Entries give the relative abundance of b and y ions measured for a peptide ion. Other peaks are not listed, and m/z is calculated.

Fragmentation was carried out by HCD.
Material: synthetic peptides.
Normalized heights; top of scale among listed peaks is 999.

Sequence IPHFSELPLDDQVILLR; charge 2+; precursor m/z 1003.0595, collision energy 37
175.1190, 320 <y1>
211.1441, 90 <b2>
288.2030, 80 <y2>
348.2030, 360 <b3>
401.2871, 100 <y3>
495.2714, 80 <b4>
514.3712, 70 <y4>
582.3035, 20 <b5>
591.3481, 10 <y10(2+)>
613.4396, 40 <y5>
711.3461, 170 <b6>
741.4981, 639 <y6>
824.4301, 60 <b7>
856.5251, 470 <y7>
897.9911, 20 <y15(2+)>
921.4828, 10 <b8>
971.5520, 90 <y8>
1084.6361, 50 <y9>
1181.6888, 999 <y10>
1294.7729, 210 <y11>
1423.8156, 90 <y12>
1510.8475, 370 <y13>
1657.9159, 240 <y14>
1794.9749, 60 <y15>

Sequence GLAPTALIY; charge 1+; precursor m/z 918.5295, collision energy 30
171.1128, 170 <b2>
242.1499, 260 <b3>
295.1652, 80 <y2>
339.2027, 80 <b4>
440.2504, 290 <b5>
511.2875, 809 <b6>
624.3715, 999 <b7>
677.3868, 380 <y6>
737.4556, 240 <b8>
748.4240, 80 <y7>

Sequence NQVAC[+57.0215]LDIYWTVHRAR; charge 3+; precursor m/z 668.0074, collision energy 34
175.1190, 270 <y1>
243.1088, 649 <b2>
246.1561, 60 <y2>
342.1772, 160 <b3>
463.2594, 50 <y7(2+)>
539.3161, 40 <y4>
544.7911, 100 <y8(2+)>
601.3331, 549 <y9(2+)>
638.3845, 30 <y5>
658.8466, 180 <y10(2+)>
715.3886, 250 <y11(2+)>
795.4039, 410 <y12(2+)>
830.9225, 999 <y13(2+)>
880.4567, 749 <y14(2+)>
925.5115, 60 <y7>
944.4860, 40 <y15(2+)>

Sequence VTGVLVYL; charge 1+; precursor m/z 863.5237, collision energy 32
201.1234, 130 <b2>
258.1448, 589 <b3>
295.1652, 340 <y2>
357.2133, 579 <b4>
394.2336, 50 <y3>
470.2973, 999 <b5>
569.3657, 180 <b6>
732.4291, 30 <b7>

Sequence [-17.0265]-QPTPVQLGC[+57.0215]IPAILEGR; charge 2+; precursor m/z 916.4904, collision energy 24
175.1190, 40 <y1>
232.1404, 150 <y2>
361.1830, 180 <y3>
474.2671, 400 <y4>
506.2609, 519 <b5>
587.3511, 70 <y5>
634.3195, 509 <b6>
663.8635, 60 <y12(2+)>
747.4036, 669 <b7>
755.4410, 859 <y7>
761.9241, 400 <y14(2+)>
804.4250, 190 <b8>
812.4480, 50 <y15(2+)>
868.5251, 170 <y8>
964.4557, 80 <b9>
1028.5558, 130 <y9>
1077.5398, 90 <b10>
1085.5771, 999 <y10>
1198.6613, 390 <y11>
1326.7198, 330 <y12>

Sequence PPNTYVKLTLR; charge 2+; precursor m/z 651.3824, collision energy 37
175.1190, 799 <y1>
195.1128, 170 <b2>
288.2030, 130 <y2>
309.1557, 210 <b3>
315.7185, 50 <y5(2+)>
365.2527, 50 <y6(2+)>
389.2507, 290 <y3>
410.2034, 90 <b4>
446.7844, 90 <y7(2+)>
457.2607, 30 <b8(2+)>
497.3082, 200 <y8(2+)>
502.3347, 529 <y4>
554.3297, 280 <y9(2+)>
573.2667, 100 <b5>
602.8561, 999 <y10(2+)>
630.4297, 979 <y5>
672.3351, 130 <b6>
729.4981, 959 <y6>
800.4301, 60 <b7>
892.5615, 789 <y7>
913.5142, 40 <b8>
993.6091, 759 <y8>
1107.6521, 789 <y9>
1204.7048, 779 <y10>

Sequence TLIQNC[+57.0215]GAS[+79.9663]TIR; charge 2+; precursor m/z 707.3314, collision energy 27
175.1190, 190 <y1>
215.1390, 999 <b2>
288.2030, 60 <y2>
328.2231, 250 <b3>
389.2507, 110 <y3>
456.2816, 150 <b4>
543.7235, 240 <y9(2+)>
556.2491, 150 <y4>
570.3246, 110 <b5>
600.2656, 470 <y10(2+)>
684.3076, 330 <y6>
844.3383, 170 <y7>
858.4138, 180 <b8>
958.3812, 739 <y8>
1199.5238, 290 <y10>